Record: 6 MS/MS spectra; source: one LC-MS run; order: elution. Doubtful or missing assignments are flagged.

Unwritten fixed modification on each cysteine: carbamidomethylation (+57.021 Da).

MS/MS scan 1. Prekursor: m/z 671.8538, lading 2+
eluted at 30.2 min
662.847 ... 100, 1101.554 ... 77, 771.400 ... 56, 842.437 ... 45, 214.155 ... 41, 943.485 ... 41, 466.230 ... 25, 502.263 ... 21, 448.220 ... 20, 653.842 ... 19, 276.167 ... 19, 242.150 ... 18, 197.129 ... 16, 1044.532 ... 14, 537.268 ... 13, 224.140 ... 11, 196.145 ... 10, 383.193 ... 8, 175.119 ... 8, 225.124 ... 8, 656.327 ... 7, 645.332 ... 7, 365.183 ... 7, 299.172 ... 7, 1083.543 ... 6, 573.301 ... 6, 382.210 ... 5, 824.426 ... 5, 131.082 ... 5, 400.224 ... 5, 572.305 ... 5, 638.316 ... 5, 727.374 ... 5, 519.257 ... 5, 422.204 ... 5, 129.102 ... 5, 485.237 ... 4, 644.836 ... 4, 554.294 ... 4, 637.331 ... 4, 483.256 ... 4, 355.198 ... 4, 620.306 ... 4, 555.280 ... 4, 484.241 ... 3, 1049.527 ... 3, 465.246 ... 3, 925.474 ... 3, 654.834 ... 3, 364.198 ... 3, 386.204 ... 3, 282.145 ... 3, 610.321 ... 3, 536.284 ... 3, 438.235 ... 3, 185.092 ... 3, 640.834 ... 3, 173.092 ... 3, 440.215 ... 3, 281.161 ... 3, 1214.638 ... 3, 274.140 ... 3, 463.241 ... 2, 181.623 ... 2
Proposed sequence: QLGTTATPAPETR
Probability correct: 99%
Peak assignments:
173.09 internal TA
175.12 y1
214.16 a2
224.14 b2-H2O
225.12 b2-NH3
242.15 b2
274.14 internal TTA
276.17 y2
281.16 b3-H2O
282.15 b3-NH3
299.17 b3
382.21 b4-H2O
383.19 b4-NH3
386.20 y7²⁺
463.24 y9-H2O²⁺
483.26 b5-H2O
484.24 b5-NH3
485.24 y4-NH3
502.26 y4
554.29 b6-H2O
555.28 b6-NH3
572.31 b6
573.30 y5
656.33 b7-NH3
662.85 prec-H2O²⁺
771.40 y7
842.44 y8
925.47 y9-H2O
943.49 y9
1044.53 y10
1049.53 b11-H2O
1083.54 y11-H2O
1101.55 y11
1214.64 y12

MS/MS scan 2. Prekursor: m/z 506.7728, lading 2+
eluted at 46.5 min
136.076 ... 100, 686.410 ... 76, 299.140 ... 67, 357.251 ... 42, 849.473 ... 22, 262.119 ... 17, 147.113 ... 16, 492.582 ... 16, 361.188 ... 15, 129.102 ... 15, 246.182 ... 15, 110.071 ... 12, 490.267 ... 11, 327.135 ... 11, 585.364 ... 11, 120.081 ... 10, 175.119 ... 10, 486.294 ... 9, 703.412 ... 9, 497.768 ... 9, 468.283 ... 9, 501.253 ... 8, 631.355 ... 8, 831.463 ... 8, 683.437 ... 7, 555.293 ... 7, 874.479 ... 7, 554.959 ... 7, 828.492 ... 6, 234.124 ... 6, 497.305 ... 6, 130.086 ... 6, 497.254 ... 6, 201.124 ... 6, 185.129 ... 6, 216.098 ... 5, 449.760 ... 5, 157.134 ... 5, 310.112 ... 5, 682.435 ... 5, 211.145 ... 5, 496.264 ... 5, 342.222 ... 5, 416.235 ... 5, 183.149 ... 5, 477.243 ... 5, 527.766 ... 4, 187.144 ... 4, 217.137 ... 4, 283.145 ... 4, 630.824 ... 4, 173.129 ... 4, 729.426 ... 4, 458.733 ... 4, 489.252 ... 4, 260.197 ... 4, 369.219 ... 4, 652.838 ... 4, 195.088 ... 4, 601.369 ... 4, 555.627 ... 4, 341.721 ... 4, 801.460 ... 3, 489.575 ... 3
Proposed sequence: YYTVEPLK
Probability correct: 99%
Peak assignments:
129.10 y1-H2O
130.09 y1-NH3
136.08 imm(Y)
147.11 y1
173.13 internal TV-CO
183.15 internal PL-CO
201.12 internal TV
211.15 internal PL
260.20 y2
299.14 a2
327.14 b2
357.25 y3
416.24 y7-H2O²⁺
468.28 y4-H2O
486.29 y4
497.77 prec-H2O²⁺
585.36 y5
686.41 y6
831.46 y7-H2O
849.47 y7

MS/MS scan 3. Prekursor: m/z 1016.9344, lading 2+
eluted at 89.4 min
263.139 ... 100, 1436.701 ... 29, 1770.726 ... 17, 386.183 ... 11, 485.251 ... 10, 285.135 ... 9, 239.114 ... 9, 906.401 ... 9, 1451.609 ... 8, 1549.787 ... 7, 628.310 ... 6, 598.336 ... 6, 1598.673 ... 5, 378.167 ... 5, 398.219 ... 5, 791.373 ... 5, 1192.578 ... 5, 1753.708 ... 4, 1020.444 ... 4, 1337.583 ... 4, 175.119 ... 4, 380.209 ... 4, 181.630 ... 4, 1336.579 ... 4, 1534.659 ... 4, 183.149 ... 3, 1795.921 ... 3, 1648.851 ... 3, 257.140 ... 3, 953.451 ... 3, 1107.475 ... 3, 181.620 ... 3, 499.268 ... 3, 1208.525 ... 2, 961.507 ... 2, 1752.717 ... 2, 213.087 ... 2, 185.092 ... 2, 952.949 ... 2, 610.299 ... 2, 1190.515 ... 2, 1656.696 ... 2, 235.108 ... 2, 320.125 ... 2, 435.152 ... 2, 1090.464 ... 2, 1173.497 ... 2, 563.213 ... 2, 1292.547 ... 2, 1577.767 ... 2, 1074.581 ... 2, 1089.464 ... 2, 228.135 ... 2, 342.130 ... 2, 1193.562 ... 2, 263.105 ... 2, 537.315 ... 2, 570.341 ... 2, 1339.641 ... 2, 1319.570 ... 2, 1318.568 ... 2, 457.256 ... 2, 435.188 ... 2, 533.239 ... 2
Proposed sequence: HFITEYDNSTQDFGDPF
Probability correct: 99%
Peak assignments:
185.09 internal DP-CO
213.09 internal DP
235.11 internal DF-CO
257.14 a2
263.11 internal DF
263.14 y2
285.14 b2
320.13 internal DFG
378.17 y3
380.21 b3-H2O
398.22 b3
435.15 internal DFGD
435.19 y4
499.27 b4
610.30 b5-H2O
628.31 b5
791.37 b6
906.40 b7
1020.44 b8
1089.46 b9-H2O
1090.46 b9-H2O 13C
1107.48 b9
1190.52 b10-H2O
1208.53 b10
1318.57 b11-H2O
1319.57 b11-H2O 13C
1336.58 b11
1337.58 b11 13C
1451.61 b12
1598.67 b13
1752.72 b15-H2O
1753.71 b15-NH3
1770.73 b15

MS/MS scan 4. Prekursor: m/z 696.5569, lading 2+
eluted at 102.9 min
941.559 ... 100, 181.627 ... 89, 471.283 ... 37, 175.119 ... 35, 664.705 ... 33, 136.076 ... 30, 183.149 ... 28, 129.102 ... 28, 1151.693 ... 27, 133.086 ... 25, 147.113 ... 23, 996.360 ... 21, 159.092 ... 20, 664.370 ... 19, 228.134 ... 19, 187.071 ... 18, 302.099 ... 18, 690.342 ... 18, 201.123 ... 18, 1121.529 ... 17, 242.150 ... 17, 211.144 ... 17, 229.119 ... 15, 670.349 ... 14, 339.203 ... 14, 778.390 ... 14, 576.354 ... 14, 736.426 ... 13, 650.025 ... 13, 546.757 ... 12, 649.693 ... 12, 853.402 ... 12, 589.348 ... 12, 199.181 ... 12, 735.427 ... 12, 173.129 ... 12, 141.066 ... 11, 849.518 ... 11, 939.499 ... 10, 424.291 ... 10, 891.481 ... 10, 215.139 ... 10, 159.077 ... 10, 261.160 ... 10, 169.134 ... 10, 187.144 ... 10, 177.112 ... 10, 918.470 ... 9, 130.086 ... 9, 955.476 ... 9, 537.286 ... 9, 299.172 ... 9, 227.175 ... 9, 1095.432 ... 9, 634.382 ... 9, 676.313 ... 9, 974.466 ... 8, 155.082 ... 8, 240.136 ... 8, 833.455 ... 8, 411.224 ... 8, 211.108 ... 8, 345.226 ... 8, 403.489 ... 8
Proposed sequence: unknown

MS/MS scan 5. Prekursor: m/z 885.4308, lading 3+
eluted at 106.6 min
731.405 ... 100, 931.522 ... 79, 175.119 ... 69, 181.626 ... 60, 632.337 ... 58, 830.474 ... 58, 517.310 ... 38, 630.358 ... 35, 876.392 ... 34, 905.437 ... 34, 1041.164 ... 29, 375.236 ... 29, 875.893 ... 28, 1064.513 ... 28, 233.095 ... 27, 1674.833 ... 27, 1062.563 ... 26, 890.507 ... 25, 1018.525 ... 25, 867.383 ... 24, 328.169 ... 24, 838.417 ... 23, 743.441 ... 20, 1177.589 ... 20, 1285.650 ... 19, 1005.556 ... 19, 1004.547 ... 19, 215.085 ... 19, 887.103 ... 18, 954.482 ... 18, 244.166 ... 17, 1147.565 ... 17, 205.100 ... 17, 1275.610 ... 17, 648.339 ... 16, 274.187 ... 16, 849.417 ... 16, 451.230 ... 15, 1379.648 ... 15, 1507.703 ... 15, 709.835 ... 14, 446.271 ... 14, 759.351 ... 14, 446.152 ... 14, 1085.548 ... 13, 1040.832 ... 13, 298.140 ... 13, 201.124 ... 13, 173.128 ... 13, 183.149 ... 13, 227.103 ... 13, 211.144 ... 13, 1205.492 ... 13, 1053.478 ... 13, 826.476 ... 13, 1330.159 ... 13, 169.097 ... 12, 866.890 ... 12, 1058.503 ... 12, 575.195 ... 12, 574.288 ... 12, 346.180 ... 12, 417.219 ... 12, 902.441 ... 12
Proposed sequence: YGISNIDAAIEGASDDMTVVDAASLR
Probability correct: 99%
Peak assignments:
173.13 internal IS-CO
175.12 y1
201.12 internal IS
205.10 internal MT-CO
215.09 internal MT-H2O
233.10 internal MT
375.24 y3
446.27 y4
517.31 y5
632.34 y6
648.34 b6
731.41 y7
830.47 y8
905.44 b9
931.52 y9
1018.53 b10
1062.56 y10
1147.57 b11
1177.59 y11
1379.65 y13
1507.70 y15

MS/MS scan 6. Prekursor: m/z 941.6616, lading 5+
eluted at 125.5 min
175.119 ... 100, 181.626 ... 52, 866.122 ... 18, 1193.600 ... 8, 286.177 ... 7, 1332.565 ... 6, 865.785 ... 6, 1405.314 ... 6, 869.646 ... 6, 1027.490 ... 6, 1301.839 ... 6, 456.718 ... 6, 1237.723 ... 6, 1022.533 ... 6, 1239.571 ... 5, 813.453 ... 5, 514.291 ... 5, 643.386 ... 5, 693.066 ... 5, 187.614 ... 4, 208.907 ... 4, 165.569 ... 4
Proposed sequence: not identified

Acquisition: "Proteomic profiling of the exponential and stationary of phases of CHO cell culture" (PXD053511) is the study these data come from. Source organism: Cricetulus griseus. A non-antibody-producing CHO-K1GS cell line was grown in shake flasks to compare the proteome of exponential and stationary growth phases. Cells were harvested at 96 h (exponential, n = 4 flasks) and at 168 h (stationary, n = 4 flasks) after seeding. The proteins were cleaved with trypsin. Acquired on Orbitrap Eclipse with HCD.